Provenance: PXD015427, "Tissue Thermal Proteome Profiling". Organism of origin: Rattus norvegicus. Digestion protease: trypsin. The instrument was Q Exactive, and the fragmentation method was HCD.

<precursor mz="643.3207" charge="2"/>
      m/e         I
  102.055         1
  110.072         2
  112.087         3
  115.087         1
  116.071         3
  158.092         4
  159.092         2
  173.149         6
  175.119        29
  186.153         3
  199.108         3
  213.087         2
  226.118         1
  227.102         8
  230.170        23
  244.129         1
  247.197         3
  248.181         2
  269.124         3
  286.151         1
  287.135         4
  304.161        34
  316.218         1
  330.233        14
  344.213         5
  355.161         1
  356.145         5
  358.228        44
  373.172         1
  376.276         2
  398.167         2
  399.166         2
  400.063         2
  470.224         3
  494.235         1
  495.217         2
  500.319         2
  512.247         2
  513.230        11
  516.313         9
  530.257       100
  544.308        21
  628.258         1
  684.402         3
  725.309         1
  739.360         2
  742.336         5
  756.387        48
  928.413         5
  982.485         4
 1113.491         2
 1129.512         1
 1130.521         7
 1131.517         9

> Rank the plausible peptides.
  (tmt)-QWPDPEER, probability 0.99

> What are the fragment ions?
m/z 102.055: immonium E
m/z 112.087: immonium R-NH3
m/z 158.092: y1-NH3
m/z 159.092: immonium W
m/z 175.119: y1
m/z 199.108: int PE-CO
m/z 213.087: int PD
m/z 227.102: int PE
m/z 230.170: intact tag
m/z 286.151: y2-H2O
m/z 287.135: y2-NH3
m/z 304.161: y2
m/z 330.233: a1
m/z 356.145: int PEE
m/z 358.228: b1
m/z 399.166: int WPD
m/z 512.247: y4-H2O
m/z 513.230: y4-NH3
m/z 516.313: a2
m/z 530.257: y4
m/z 544.308: b2
m/z 628.258: y5-NH3
m/z 725.309: y6-NH3
m/z 739.360: b4-NH3
m/z 742.336: y6
m/z 756.387: b4
m/z 928.413: y7
m/z 982.485: b6

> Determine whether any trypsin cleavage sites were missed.
No, none.

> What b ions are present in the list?
b1, b2, b4 and b6.

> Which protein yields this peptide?
WDFY family member 4 (Wdfy4, D4A748), residues 812 to 819.

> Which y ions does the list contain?
y1, y2, y4, y6 and y7.